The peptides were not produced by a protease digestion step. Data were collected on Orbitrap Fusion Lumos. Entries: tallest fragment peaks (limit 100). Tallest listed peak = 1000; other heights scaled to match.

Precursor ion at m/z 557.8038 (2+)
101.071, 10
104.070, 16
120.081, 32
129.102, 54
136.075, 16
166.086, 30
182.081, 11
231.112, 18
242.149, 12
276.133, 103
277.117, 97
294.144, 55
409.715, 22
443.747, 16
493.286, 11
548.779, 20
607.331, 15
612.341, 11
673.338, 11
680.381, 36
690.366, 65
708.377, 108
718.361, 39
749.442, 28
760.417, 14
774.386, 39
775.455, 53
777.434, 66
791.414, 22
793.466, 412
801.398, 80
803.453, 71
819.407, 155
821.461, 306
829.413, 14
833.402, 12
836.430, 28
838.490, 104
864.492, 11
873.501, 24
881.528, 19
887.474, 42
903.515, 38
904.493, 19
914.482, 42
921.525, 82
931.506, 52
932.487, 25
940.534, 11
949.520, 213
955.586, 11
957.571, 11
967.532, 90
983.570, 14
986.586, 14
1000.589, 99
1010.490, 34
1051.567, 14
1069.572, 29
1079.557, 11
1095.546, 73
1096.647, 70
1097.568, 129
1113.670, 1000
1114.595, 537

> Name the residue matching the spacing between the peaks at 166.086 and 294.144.
It works out to 128.058, which fits glutamine (Q) (residue mass 128.059).

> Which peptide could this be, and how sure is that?
- (pyro)-QPKRNTIQF, very strong

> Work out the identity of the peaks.
101.071 imm Q, 120.081 imm F, 166.086 y1, 276.133 y2-18, 277.117 y2-17, 294.144 y2, 493.286 b4, 607.331 b5, 680.381 a6, 690.366 b6-18, 708.377 b6, 793.466 a7, 803.453 b7-18, 821.461 b7, 921.525 a8, 931.506 b8-18, 932.487 b8-17, 949.520 b8, 1114.595 precursor

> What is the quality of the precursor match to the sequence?
The theoretical m/z is 557.8038, which gives an error of 0.0 ppm.

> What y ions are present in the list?
y1 and y2.